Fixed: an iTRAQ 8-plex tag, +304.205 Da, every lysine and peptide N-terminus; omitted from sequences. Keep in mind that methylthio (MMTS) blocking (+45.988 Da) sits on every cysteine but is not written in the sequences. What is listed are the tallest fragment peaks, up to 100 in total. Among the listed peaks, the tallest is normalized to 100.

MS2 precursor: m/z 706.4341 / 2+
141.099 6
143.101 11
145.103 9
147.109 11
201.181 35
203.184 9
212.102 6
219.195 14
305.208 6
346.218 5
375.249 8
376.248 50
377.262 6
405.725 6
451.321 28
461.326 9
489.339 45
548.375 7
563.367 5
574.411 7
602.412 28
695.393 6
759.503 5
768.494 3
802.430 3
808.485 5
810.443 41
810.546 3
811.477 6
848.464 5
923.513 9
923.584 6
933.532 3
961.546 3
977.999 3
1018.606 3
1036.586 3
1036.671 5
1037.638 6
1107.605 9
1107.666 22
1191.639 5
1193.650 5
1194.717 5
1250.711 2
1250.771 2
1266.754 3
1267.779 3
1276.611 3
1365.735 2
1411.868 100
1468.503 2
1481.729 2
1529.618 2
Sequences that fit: {"AILPCIK": 0.40, "AIIPCIK": 0.40}
The I/L forms fit the peaks equally well.
Precursor neutral mass: 1410.854 Da
Labelled peaks (top candidate):
- 376.248: b1
- 405.725: y4^2+
- 451.321: y1
- 489.339: b2
- 574.411: a3
- 602.412: b3
- 810.443: y4
- 848.464: b5
- 961.546: b6

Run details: Organism of origin: Homo sapiens. enzyme=trypsin. MS used: TripleTOF 5600.